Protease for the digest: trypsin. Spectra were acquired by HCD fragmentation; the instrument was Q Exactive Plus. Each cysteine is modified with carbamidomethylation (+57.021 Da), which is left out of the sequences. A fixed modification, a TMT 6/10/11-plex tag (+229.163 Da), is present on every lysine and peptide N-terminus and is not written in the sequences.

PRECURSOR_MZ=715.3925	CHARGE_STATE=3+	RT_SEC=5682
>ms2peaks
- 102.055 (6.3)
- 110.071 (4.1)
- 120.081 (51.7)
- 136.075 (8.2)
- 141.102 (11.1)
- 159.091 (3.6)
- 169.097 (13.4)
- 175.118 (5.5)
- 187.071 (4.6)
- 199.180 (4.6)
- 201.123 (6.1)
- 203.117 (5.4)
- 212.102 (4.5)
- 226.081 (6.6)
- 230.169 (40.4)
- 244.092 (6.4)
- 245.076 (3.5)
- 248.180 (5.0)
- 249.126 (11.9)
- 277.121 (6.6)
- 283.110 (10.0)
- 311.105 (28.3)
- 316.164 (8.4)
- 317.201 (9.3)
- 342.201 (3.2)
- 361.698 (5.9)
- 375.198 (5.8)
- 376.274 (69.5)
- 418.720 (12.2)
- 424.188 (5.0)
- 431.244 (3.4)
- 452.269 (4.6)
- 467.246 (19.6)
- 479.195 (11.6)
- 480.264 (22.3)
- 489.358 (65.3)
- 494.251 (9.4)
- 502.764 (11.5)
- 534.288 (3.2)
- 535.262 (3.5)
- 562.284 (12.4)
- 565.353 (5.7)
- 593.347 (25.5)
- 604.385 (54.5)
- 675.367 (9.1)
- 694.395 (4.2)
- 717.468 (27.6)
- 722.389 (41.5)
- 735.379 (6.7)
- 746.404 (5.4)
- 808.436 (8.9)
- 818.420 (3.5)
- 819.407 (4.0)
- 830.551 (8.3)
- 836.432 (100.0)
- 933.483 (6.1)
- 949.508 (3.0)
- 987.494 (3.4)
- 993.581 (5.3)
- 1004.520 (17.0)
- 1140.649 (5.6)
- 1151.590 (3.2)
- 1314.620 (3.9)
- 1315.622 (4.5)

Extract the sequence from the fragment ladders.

The precursor ion at m/z 715.3925 carries charge 3+, so its neutral mass is 2143.156 Da.

Series: y; read from: C-terminus; start: water plus a proton (19.018):
y1 376.274: +357.256 = K(+229.16)
y2 489.358: +113.084 = L/I
y3 604.385: +115.027 = D
y4 717.468: +113.083 = L/I
y5 830.551: +113.083 = L/I
y6 993.581: +163.030 = M(+31.99)
y7 1140.649: +147.068 = F
What remains between the final y ion and the whole peptide (MH+)? 1003.51 = a gap (residues unknown)

The b series is read from the N-terminus and starts from a proton (1.007):
b1 317.201: +316.194 = S with the terminal +229.16
b2 480.264: +163.063 = Y
b3 593.347: +113.083 = L/I
b4 722.389: +129.042 = E
b5 836.432: +114.043 = N
b6 933.483: +97.051 = P
b7 1004.520: +71.037 = A
b8 1151.590: +147.070 = F
b9 1314.620: +163.030 = M(+31.99)

Sequence matched: SYLENPAFM[Dioxidation]LLDLK (theoretical mass 2143.164 Da). Note that the steps do not separate L from I.

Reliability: 90%
What each peak is: 102.055 -> immonium E | 120.081 -> immonium F | 136.075 -> immonium Y | 141.102 -> internal PA-CO | 169.097 -> internal PA | 212.102 -> internal NP | 226.081 -> internal EN-H2O | 230.169 -> whole tag | 244.092 -> internal EN | 249.126 -> internal M[Dioxidation]L-CO | 277.121 -> internal M[Dioxidation]L | 283.110 -> internal FM[Dioxidation]-CO | 311.105 -> internal FM[Dioxidation] | 316.164 -> internal PAF | 317.201 -> b1 | 342.201 -> internal LLD | 376.274 -> y1 | 424.188 -> internal FM[Dioxidation]L | 452.269 -> a2 | 479.195 -> internal PAFM[Dioxidation] | 480.264 -> b2 | 489.358 -> y2 | 565.353 -> a3 | 593.347 -> b3 | 604.385 -> y3 | 694.395 -> a4 | 717.468 -> y4 | 722.389 -> b4 | 808.436 -> a5 | 818.420 -> b5-H2O | 819.407 -> b5-NH3 | 830.551 -> y5 | 836.432 -> b5 | 933.483 -> b6 | 987.494 -> b7-NH3 | 993.581 -> y6 | 1004.520 -> b7 | 1140.649 -> y7 | 1151.590 -> b8 | 1314.620 -> b9 | 1315.622 -> b9 13C